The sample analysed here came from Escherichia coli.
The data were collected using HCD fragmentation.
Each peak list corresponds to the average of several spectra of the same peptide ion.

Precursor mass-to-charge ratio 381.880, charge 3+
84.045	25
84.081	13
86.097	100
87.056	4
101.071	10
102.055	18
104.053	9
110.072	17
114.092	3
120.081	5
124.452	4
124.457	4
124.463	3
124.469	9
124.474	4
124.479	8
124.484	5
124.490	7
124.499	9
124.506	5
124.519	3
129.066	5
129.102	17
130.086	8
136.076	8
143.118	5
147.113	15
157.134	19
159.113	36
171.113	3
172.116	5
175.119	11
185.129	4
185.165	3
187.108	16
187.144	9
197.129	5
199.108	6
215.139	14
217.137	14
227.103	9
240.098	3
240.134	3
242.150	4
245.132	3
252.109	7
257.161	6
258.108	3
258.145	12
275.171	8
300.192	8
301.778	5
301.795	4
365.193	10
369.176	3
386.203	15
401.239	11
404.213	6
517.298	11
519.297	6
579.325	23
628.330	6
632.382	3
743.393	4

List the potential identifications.
- SVITPEIEQK | 99%

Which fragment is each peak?
84.045 imm(E-H2O); 84.081 imm(K-NH3); 86.097 imm(L/I); 101.071 imm(Q); 102.055 imm(E); 129.102 y_1-H2O; 130.086 y_1-NH3; 147.113 y_1; 159.113 a_2; 187.108 b_2; 257.161 y_2-H2O; 258.145 y_2-NH3; 275.171 y_2; 300.192 b_3; 386.203 y_3-H2O; 401.239 b_4; 404.213 y_3; 517.298 y_4; 628.330 y_5-H2O; 743.393 y_6

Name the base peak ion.
mz=86.097; ion=imm(L/I); description=the immonium ion of leucine or isoleucine

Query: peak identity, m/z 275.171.
At m/z 275.171 the ion is y_2, which denotes the last 2 residues (QK), charge 1+.